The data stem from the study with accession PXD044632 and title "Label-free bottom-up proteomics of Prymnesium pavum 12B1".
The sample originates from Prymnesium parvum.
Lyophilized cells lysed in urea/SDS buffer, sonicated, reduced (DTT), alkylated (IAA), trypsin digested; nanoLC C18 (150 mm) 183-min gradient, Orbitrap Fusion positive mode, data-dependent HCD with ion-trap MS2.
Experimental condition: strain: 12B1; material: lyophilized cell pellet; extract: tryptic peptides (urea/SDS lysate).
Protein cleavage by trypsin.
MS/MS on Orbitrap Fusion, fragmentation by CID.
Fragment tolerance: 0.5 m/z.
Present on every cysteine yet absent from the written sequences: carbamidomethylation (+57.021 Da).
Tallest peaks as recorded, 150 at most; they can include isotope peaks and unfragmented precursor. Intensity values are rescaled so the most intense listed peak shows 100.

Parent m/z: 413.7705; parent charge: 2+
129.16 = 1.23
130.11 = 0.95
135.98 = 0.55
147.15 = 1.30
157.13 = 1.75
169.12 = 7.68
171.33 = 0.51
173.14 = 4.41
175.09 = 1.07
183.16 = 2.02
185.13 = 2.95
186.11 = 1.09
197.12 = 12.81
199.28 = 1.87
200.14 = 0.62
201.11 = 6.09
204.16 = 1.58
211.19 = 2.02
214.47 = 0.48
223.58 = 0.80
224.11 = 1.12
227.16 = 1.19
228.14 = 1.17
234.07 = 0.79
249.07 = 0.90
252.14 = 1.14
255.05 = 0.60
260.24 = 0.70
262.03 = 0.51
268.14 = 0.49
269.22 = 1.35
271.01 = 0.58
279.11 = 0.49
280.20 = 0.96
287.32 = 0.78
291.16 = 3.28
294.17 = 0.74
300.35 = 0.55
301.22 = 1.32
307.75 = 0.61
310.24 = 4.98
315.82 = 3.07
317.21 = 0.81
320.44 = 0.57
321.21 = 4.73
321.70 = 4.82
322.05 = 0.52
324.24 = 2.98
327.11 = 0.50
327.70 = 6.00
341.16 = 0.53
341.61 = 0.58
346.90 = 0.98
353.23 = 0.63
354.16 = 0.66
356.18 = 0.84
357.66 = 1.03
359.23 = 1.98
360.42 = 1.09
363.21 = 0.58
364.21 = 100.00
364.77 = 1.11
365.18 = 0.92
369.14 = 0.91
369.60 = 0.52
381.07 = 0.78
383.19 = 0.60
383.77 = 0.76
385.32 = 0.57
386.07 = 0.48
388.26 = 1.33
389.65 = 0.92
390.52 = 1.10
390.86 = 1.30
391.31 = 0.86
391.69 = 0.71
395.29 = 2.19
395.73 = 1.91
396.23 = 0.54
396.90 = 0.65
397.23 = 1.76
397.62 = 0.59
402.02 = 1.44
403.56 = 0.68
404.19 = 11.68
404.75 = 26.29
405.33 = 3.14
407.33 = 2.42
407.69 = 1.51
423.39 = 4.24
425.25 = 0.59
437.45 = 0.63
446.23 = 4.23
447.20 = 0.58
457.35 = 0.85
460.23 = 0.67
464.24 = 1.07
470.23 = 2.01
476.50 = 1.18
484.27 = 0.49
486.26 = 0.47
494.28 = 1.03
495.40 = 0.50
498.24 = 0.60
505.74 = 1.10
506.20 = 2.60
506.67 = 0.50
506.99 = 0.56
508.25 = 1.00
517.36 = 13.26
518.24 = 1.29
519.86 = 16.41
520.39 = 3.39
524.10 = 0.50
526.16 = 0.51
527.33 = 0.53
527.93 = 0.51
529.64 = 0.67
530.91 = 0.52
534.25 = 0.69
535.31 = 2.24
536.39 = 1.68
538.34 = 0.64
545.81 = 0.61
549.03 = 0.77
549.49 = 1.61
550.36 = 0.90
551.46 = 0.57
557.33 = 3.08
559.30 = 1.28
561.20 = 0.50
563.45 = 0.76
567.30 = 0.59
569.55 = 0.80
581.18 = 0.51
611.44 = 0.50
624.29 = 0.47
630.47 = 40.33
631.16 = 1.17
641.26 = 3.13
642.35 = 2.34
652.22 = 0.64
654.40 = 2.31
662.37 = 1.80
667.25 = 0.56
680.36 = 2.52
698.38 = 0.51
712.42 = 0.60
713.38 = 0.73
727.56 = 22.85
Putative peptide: VPLIISGK
Confidence in the match: high
Modifications: none | Protein match: Protein translocase subunit SecA (AB1Y20_022758, A0AB34JJY2) | Measured neutral mass: 825.526 Da
Matched peaks: {"364.21": "y7 2+", "630.47": "y6", "404.75": "parent-H2O 2+", "727.56": "y7", "517.36": "y5", "197.12": "b2", "404.19": "y4", "169.12": "a2", "310.24": "b3", "423.39": "b4", "291.16": "y3", "315.82": "y6 2+", "680.36": "b7", "395.29": "a4", "518.24": "y5 iso1"}